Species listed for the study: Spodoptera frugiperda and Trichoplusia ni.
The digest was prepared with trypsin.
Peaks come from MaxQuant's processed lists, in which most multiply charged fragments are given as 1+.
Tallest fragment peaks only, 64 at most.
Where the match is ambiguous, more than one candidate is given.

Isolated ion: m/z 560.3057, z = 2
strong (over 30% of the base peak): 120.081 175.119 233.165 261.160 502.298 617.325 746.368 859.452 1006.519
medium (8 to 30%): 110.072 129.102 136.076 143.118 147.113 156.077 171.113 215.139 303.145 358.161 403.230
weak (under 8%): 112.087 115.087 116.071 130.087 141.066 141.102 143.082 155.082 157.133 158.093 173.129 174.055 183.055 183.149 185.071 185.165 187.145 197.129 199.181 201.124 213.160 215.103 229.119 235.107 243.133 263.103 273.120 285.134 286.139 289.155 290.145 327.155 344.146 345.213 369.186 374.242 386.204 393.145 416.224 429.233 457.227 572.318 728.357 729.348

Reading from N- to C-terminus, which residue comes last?
It is arginine (R).

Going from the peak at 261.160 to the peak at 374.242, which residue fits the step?
The gap comes to 113.082. The residue that fits is leucine or isoleucine (L/I), residue mass 113.084.

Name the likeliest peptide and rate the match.
IFLEDVIDR, probability 99%

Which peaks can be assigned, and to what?
imm R-NH3 = 112.087, imm F = 120.081, y1-NH3 = 158.093, y1 = 175.119, int. VI-CO = 185.165, int. ID-CO = 201.124, int. VI = 213.160, int. DV = 215.103, int. LE-CO = 215.139, int. ID = 229.119, a2 = 233.165, int. LE = 243.133, b2 = 261.160, y2-NH3 = 273.120, y2 = 290.145, int. EDV = 344.146, int. LED = 358.161, b3 = 374.242, y3-NH3 = 386.204, y3 = 403.230, int. LEDV = 457.227, y4 = 502.298, y5 = 617.325, y6-H2O = 728.357, y6-NH3 = 729.348, y6 = 746.368, y7 = 859.452, y8 = 1006.519

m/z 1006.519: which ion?
m/z 1006.519 = y8; the last 8 residues (FLEDVIDR), charge 1+.

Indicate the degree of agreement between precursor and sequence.
The theoretical value, m/z 560.3059, yields a relative error of -0.3 ppm.